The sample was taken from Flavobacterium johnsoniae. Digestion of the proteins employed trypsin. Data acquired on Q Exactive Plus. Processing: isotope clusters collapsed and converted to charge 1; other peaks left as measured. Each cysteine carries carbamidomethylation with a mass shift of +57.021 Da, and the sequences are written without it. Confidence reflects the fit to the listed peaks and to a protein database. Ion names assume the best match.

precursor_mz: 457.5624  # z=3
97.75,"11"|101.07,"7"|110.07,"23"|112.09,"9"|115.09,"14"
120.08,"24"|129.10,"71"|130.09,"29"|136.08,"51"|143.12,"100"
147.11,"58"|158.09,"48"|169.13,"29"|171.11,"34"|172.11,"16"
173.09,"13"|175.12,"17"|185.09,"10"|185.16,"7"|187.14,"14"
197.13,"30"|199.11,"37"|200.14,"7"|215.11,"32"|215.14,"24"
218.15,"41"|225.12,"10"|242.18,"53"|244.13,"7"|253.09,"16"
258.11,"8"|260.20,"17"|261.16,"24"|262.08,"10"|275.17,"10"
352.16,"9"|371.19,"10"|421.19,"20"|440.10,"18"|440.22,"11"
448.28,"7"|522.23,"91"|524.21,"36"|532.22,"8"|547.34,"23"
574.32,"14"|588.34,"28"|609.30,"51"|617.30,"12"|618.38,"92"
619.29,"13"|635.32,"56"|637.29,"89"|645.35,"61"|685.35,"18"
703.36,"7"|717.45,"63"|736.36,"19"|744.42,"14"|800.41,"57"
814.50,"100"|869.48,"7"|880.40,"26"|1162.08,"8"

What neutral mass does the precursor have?
(m/z − 1.00728) × 3 = 1369.665 Da.

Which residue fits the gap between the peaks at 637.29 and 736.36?
The spacing comes out at 99.07. That corresponds to valine (V), residue mass 99.07.

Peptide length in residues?
The peptide has 12 residues.

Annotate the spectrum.
147.11: y1 +K, 261.16: y2 +N, 421.19: y3 +C, 522.23: y4 +T, 635.32: y5 +L, 352.16: b3 +VDH, 524.21: b5 +DG, 637.29: b6 +I, 736.36: b7 +V, 129.10: y1-H2O, 130.09: y1-NH3, 244.13: y2-NH3, 617.30: y5-H2O, 619.29: b6-H2O, 609.30: a6, 110.07: H immonium

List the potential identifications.
VDHDGIVLTCNK (confident)

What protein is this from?
OstA-like protein (SAMN05444388_105340, A0A1M7BB71), residues 61 to 72 (other genes whose proteins hold it: 1).